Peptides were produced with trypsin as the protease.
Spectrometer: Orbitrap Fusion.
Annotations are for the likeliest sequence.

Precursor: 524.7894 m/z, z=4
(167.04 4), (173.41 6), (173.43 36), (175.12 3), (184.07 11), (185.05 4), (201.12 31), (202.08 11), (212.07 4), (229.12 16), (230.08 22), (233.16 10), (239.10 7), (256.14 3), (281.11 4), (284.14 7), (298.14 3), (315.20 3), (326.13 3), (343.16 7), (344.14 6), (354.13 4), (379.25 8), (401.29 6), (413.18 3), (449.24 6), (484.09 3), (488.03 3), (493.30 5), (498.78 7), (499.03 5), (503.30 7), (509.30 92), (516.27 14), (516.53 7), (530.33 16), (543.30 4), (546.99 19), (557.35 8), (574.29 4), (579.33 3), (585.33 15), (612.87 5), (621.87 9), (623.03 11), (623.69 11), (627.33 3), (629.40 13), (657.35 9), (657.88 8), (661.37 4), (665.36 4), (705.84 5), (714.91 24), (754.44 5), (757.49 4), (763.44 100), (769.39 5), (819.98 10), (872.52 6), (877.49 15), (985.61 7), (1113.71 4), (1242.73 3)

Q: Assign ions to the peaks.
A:
ion	m/z
y1 +R	175.12
y3 +LL	401.29
y4 +E	530.33
y5 +V	629.40
y5^2+	315.20
y6 +K	757.49
y6^2+	379.25
y7 +D	872.52
y8 +L	985.61
y8^2+	493.30
y9^2+ +K	557.35
y10 +E	1242.73
y10^2+	621.87
y11^2+ +W	714.91
y12^2+ +P	763.44
y12^3+	509.30
y13^2+ +L	819.98
y13^3+	546.99
y14^2+ +D	877.49
y14^3+	585.33
y15^3+ +L	623.03
y16^3+ +D	661.37
b2 +ND	230.08
b3 +L	343.16
y10-H2O^2+	612.87
y12-H2O^2+	754.44
b2-H2O	212.07
b3-NH3	326.13
a2	202.08
int(DL-CO)	201.12
int(DL)	229.12
int(PW-CO)	256.14
int(PW)	284.14
int(DLD)	344.14
int(PWE)	413.18
int(PWEKLD)	769.39

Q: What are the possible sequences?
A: NDLDLPWEKLDKVELLR
Chance of being right: 99%